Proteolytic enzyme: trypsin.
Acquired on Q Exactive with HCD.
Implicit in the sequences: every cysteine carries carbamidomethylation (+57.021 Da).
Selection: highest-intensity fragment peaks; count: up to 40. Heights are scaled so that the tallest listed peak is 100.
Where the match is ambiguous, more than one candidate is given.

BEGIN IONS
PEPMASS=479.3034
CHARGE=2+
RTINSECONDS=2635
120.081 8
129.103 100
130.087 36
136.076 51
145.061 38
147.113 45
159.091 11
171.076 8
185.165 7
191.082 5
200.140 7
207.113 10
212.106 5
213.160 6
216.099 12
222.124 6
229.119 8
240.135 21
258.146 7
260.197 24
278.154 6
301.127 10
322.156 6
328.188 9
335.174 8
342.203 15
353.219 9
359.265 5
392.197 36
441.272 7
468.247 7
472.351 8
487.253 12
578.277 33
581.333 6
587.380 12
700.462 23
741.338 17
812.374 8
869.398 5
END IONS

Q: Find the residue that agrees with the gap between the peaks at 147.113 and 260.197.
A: Subtraction gives 113.084, which matches the residue mass of leucine or isoleucine (L/I) (113.084).

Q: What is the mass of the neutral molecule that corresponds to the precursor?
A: From (m/z − 1.00728) × 2 we get 956.592 Da.

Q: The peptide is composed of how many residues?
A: 8 residues in total.

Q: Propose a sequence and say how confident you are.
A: KELVDLLK (prob. 98%)

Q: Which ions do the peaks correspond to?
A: y1-H2O+ = 129.10, y1-NH3+ = 130.09, y1+ = 147.11, b2-H2O+ = 240.14, b2+ = 258.15, y2+ = 260.20, int LVD = 328.19, int ELV = 342.20, b3-H2O+ = 353.22, int LVDL = 441.27, y5+ = 587.38, y6+ = 700.46

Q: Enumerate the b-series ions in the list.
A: b2.

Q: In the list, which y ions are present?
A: y1, y2, y5 and y6.

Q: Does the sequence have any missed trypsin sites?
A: No cut occurred after K1, so the count is 1.